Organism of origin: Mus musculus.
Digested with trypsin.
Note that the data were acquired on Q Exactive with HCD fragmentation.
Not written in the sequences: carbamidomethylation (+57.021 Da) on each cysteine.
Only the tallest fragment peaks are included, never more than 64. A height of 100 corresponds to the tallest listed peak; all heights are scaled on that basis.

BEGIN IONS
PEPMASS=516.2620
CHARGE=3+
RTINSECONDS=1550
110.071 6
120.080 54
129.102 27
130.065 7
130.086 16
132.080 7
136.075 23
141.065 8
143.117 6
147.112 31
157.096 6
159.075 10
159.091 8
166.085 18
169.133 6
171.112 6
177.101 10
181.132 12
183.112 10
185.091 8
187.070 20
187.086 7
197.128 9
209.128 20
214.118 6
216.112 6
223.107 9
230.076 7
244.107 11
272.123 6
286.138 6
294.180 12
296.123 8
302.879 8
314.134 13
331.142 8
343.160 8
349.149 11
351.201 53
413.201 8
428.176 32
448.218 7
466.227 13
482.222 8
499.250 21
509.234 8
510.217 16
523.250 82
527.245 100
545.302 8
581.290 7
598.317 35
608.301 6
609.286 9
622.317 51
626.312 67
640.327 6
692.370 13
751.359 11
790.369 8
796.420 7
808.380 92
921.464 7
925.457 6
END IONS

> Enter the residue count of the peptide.
A total of 15 residues.

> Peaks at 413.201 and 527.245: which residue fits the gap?
Observed 114.044, residue mass 114.043, matched to asparagine (N).

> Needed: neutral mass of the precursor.
It comes to 1545.764 Da, via (m/z − 1.00728) × 3.

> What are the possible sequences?
VPSENVLGEVGDGFK [high, 99%]

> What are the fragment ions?
- y1, 147.112
- y2, 294.180
- y3, 351.201
- y4, 466.227
- y5, 523.250
- y6, 622.317
- y7, 751.359
- y8, 808.380
- y9, 921.464
- b2, 197.128
- b4, 413.201
- b5, 527.245
- b6, 626.312
- b8, 796.420
- b9, 925.457
- y1-H2O, 129.102
- y1-NH3, 130.086
- y4-H2O, 448.218
- y8-H2O, 790.369
- b5-H2O, 509.234
- b5-NH3, 510.217
- b6-H2O, 608.301
- b6-NH3, 609.286
- a2, 169.133
- a5, 499.250
- a6, 598.317
- internal LG-CO, 143.117
- internal VG, 157.096
- internal GE-CO, 159.075
- internal LG, 171.112
- internal PS, 185.091
- internal GE, 187.070
- internal NV, 214.118
- internal GDG, 230.076
- internal VGD, 272.123
- internal GEV, 286.138
- internal PSE-H2O, 296.123
- internal PSE, 314.134
- internal ENV, 343.160
- internal PSEN, 428.176
- internal PSENVL, 640.327
- Imm-F, 120.080

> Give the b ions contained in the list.
b2, b4, b5, b6, b8 and b9.

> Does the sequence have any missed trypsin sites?
No, none.

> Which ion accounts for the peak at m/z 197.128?
Assignment for m/z 197.128: b2, i.e. the first 2 residues (VP), charge 1+.